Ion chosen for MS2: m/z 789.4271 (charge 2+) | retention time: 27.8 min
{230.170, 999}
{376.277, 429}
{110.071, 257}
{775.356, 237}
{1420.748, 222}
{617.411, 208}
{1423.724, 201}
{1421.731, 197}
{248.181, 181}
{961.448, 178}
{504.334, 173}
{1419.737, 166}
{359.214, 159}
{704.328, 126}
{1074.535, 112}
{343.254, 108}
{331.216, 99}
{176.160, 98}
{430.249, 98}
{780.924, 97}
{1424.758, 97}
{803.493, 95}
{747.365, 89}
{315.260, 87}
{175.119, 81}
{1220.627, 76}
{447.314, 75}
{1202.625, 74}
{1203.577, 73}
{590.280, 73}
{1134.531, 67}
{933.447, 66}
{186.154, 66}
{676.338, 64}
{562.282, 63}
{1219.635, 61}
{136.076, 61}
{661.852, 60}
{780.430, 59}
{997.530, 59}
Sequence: (tmt)-EAC(cam)NAWLQK(tmt) [99%]
Modifications: a TMT 6/10/11-plex tag on the N-terminus, carbamidomethylation on C3 and a TMT 6/10/11-plex tag on K9 | Elemental formula: C64[13C]8H114N16[15N]2O19S | Explained intensity: 60% | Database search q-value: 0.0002
Fragment ions: 376.277 y1 | 504.334 y2 | 617.411 y3 | 803.493 y4 | 1219.635 y8 | 359.214 b1 | 430.249 b2 | 590.280 b3 | 704.328 b4 | 775.356 b5 | 961.448 b6 | 1074.535 b7 | 1202.625 y8-NH3 | 331.216 a1 | 562.282 a3 | 747.365 a5 | 933.447 a6 | 780.430 parent-H2O++ | 780.924 parent-NH3++ | 230.170 whole tag

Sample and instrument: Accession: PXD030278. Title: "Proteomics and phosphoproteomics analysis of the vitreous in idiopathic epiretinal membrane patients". Species sampled: Homo sapiens. Experimental condition: material: vitreous humor. Digested with trypsin. These are HCD spectra acquired on Orbitrap Exploris 480.